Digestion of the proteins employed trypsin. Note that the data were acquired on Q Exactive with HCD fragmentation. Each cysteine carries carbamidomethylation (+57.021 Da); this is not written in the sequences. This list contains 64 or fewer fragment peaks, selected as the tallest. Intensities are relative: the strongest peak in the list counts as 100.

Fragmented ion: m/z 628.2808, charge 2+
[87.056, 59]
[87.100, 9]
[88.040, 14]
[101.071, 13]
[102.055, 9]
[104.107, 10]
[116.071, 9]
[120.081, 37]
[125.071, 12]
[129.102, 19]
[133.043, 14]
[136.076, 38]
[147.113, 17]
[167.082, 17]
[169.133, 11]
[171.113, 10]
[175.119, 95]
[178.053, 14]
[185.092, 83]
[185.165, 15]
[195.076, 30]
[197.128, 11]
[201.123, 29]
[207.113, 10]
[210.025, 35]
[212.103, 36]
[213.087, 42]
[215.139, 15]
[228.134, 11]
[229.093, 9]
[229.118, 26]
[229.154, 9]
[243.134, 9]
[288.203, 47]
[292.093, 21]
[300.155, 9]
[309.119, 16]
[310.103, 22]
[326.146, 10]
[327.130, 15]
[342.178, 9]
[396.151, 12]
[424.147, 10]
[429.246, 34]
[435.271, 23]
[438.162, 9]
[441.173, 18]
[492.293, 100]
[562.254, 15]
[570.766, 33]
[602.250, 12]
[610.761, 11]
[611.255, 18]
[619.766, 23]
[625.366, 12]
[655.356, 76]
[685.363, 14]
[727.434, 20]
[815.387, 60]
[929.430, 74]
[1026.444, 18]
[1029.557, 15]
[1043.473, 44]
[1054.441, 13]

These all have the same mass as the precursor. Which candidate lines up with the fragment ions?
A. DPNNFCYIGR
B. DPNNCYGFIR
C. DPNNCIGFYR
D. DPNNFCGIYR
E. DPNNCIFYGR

DPNNCYGFIR, option B. b and y ions that find a matching peak: 8 for A, 12 for B, 9 for C, 8 for D and 9 for E.

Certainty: very high
Assigned peaks: 87.056 = immonium N | 88.040 = a_1 | 120.081 = immonium F | 133.043 = immonium C(cam) | 136.076 = immonium Y | 175.119 = y_1 | 185.092 = a_2 | 195.076 = b_2-H2O | 212.103 = int. PN | 213.087 = b_2 | 229.093 = int. NN | 288.203 = y_2 | 309.119 = b_3-H2O | 310.103 = b_3-NH3 | 326.146 = int. PNN | 327.130 = b_3 | 424.147 = b_4-NH3 | 435.271 = y_3 | 441.173 = b_4 | 492.293 = y_4 | 562.254 = y_9-NH3²⁺ | 570.766 = y_9²⁺ | 619.766 = prec-NH3²⁺ | 655.356 = y_5 | 815.387 = y_6 | 929.430 = y_7 | 1026.444 = y_8-NH3 | 1043.473 = y_8